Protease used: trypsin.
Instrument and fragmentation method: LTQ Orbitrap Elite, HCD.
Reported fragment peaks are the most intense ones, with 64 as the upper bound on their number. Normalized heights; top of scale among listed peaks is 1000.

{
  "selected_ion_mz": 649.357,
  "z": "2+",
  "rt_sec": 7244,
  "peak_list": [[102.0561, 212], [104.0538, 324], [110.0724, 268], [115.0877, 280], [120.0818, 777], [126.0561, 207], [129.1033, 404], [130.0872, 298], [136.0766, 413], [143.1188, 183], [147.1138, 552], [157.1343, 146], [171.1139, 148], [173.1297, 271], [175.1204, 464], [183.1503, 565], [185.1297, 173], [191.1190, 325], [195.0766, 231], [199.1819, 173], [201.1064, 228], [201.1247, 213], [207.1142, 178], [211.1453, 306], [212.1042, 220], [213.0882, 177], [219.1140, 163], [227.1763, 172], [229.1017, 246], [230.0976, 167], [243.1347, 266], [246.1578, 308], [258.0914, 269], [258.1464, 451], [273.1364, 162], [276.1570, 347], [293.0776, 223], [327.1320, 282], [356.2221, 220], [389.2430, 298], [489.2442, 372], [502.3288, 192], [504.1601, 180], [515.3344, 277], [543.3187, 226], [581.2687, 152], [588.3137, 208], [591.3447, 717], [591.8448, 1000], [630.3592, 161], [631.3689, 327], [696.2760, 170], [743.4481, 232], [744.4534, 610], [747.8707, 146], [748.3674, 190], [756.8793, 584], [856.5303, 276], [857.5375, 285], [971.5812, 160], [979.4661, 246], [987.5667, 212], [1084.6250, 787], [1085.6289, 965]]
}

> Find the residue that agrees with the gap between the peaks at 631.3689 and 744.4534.
A gap of 113.0845 fits leucine or isoleucine (L/I), residue mass 113.0841.

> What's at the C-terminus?
Lysine, written K.

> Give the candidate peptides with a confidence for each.
#1 NPDNILEIIEK (99%)

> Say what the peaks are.
y_6 = 744.4534; y_1 = 147.1138; y_2-H2O = 258.1464; y_1-H2O = 129.1033; y_2 = 276.1570; y_5 = 631.3689; y_3 = 389.2430; y_1-NH3 = 130.0872; y_7 = 857.5375; b_3 = 327.1320; b_2-NH3 = 195.0766; b_2 = 212.1042; internal-ILE = 356.2221; Imm-E = 102.0561; y_4 = 502.3288; y_8 = 971.5812
Probably co-isolated: IPPMLLDQVIR (2+, m/z 647.89): y_1 = 175.1204; b_2 = 211.1453; y_4 = 515.3344; y_5 = 630.3592; y_6 = 743.4481; y_7 = 856.5303; y_8 = 987.5667; y_9 = 1084.6250